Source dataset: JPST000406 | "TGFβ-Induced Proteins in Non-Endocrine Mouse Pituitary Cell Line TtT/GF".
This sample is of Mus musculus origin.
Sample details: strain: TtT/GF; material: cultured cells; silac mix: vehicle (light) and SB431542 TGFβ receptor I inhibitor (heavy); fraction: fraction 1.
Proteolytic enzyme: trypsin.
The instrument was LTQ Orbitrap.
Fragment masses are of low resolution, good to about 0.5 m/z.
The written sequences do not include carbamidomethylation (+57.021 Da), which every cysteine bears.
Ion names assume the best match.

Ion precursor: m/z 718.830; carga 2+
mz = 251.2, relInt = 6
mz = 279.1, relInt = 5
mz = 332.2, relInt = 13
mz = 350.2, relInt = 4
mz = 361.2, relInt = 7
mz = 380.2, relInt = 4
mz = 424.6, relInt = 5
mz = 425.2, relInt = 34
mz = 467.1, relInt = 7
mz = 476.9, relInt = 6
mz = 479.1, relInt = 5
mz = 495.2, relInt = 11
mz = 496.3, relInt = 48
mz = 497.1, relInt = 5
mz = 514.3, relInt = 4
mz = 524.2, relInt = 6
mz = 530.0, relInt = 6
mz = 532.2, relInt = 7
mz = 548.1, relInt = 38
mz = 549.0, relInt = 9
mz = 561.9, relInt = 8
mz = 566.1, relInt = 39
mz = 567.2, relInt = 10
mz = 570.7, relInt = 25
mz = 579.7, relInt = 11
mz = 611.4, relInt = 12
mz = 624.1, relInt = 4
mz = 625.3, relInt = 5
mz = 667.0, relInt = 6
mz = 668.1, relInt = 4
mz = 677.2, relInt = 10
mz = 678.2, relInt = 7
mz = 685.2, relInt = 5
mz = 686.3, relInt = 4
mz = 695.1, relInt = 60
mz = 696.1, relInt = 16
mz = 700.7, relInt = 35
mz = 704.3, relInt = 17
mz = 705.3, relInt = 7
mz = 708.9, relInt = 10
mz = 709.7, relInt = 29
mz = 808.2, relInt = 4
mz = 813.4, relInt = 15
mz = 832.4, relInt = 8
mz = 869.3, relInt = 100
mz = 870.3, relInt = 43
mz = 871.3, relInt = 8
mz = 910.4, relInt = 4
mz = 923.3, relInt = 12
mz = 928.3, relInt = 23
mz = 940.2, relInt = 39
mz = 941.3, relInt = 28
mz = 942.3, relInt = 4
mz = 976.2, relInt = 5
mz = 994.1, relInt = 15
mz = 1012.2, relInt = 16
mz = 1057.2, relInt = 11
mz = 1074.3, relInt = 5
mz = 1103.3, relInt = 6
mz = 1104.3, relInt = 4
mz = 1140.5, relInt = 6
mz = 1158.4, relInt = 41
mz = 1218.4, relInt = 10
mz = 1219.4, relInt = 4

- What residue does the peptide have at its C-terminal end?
  Arginine, written R.

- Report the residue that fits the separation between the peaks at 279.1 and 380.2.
  The spacing comes out at 101.1. That corresponds to threonine (T), residue mass 101.0.

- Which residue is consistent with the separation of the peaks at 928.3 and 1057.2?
  With a residue mass of 129.0, glutamate (E) matches the gap of 128.9.

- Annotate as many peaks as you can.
  425.2: y3 +PFR[+6.0201]
496.3: y4 +A
611.4: y5 +D
813.4: y7 +TT
928.3: y8 +D
1057.2: y9 +E
1158.4: y10 +T
579.7: y10^2+
279.1: b2 +FM
380.2: b3 +T
624.1: b5 +ED
1012.2: b9
479.1: y4-NH3
910.4: y8-H2O
1140.5: y10-H2O
570.7: y10-H2O^2+
808.2: b7-H2O
923.3: b8-H2O
994.1: b9-H2O
251.2: a2
709.7: precursor-H2O^2+
497.1: y4 13C

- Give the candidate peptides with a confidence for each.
  FMTEDTTDAPFR[+6.0201] (confidence 0.99)

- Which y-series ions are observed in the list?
  y3, y4, y5, y7, y8, y9 and y10.